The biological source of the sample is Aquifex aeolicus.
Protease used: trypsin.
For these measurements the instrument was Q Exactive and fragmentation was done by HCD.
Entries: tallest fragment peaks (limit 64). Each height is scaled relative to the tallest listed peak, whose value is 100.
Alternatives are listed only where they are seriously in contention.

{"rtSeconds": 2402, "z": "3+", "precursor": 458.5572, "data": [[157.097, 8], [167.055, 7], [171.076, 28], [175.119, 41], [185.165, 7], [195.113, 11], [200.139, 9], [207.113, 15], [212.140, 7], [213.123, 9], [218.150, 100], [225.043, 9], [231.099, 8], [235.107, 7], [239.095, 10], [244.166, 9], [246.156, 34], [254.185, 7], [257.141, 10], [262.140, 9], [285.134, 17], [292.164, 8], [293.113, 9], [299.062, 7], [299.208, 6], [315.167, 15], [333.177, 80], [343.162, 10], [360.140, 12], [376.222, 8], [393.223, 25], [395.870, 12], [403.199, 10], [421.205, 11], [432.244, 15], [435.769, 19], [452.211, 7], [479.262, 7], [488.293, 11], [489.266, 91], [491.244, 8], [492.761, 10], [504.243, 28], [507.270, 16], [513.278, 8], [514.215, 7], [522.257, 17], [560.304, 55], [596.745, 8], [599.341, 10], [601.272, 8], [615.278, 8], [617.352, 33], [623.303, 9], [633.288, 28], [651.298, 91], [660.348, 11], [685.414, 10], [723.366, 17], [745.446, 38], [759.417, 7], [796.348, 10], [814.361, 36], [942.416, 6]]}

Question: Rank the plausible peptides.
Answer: KYETEYAGVN(deam)AK
Confidence: 99%

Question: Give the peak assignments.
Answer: 157.097 = int(GV) | 200.139 = y2-H2O | 207.113 = int(YA-CO) | 218.150 = y2 | 231.099 = int(ET) | 235.107 = int(YA) | 292.164 = b2 | 293.113 = int(YE) | 315.167 = y3-H2O | 333.177 = y3 | 343.162 = int(AGVN(deam)) | 360.140 = int(ETE) | 403.199 = b3-H2O | 421.205 = b3 | 432.244 = y4 | 489.266 = y5 | 504.243 = b4-H2O | 522.257 = b4 | 560.304 = y6 | 623.303 = a5 | 633.288 = b5-H2O | 651.298 = b5 | 723.366 = y7 | 796.348 = b6-H2O | 814.361 = b6 | 942.416 = b8

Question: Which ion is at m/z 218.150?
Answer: m/z 218.150 is labelled y2, which refers to the last 2 residues (AK), charge 1+.